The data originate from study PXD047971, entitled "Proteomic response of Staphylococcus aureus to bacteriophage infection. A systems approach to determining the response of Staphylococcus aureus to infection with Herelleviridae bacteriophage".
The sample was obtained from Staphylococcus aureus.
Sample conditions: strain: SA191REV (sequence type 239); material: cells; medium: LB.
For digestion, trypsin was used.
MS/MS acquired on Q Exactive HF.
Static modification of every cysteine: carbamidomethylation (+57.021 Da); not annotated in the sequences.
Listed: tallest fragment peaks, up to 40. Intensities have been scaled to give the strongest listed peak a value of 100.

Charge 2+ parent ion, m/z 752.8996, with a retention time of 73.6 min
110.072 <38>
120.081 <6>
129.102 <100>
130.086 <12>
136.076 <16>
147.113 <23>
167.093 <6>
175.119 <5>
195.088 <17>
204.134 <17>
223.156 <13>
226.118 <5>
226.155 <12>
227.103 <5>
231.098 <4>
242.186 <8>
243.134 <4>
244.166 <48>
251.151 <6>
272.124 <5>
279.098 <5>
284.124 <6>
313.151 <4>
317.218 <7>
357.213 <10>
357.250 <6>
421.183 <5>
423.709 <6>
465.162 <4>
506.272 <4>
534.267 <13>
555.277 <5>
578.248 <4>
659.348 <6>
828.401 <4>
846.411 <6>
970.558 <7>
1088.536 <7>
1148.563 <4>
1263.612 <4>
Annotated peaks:
y1-H2O 129.102
y2 244.166
y1 147.113
immonium Y 136.076
y1-NH3 130.086
y2-H2O 226.155
b3 357.213
b2 242.186
y3 357.250
DYGE internal 465.162
y11 1263.612
Sequences that fit: {"LKDYGELDDVLPK": "90%"}
PTMs: none
Molecular formula: C68H109N15O23
Error: +1.7 ppm
Intensity explained: 52%
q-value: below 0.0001
Precursor neutral mass: 1503.785 Da